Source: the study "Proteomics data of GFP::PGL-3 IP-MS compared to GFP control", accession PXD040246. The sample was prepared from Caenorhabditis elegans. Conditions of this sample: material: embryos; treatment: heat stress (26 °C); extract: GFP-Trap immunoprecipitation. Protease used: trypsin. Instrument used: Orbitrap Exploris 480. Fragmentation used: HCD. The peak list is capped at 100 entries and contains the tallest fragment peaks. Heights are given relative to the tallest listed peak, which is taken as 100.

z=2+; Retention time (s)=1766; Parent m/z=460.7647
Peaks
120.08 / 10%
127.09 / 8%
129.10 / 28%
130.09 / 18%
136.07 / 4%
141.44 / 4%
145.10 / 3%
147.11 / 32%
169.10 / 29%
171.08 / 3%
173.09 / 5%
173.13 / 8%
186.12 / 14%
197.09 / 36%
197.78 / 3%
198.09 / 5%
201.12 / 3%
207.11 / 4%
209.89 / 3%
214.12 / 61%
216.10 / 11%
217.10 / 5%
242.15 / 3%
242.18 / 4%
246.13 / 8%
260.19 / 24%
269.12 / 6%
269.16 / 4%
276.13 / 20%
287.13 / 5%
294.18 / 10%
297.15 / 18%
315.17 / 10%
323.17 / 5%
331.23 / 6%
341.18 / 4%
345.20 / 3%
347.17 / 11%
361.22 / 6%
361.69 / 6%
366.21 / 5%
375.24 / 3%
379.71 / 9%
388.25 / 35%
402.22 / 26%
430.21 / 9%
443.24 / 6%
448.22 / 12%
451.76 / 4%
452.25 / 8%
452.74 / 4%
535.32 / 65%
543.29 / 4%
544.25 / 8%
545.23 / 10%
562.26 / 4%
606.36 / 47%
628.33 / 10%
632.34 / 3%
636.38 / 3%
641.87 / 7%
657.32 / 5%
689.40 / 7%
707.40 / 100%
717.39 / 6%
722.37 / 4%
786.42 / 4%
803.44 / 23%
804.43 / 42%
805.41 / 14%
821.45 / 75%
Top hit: VNTAFGAIK
Assignment confidence: very high
Explained intensity: 76% | Backbone bonds with an ion: 8 of 8 | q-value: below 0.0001 | Protein: Protein NDRG3 (ndrr-1, Q9U283) | Position in protein: 29-37 | Neutral mass: 919.515 Da | Order not fixed by the main ion series: none
Identified fragments: imm(F) (120.08), y1-H2O (129.10), y1-NH3 (130.09), int(TA-CO) (145.10), y1 (147.11), int(TA) (173.09), a2 (186.12), b2-NH3 (197.09), int(NT-H2O) (198.09), b2 (214.12), int(NT) (216.10), int(GAI) (242.15), y2-H2O (242.18), y2 (260.19), int(NTA-H2O) (269.12), int(AFG) (276.13), int(NTA) (287.13), b3-H2O (297.15), b3 (315.17), y3 (331.23), y7-H2O^2 (345.20), int(AFGA) (347.17), y4 (388.25), y8-H2O^2 (402.22), prec-H2O^2 (451.76), prec-NH3^2 (452.25), y5 (535.32), y6 (606.36), y7-H2O (689.40), y7 (707.40), y8-H2O (803.44), y8-NH3 (804.43), y8 (821.45)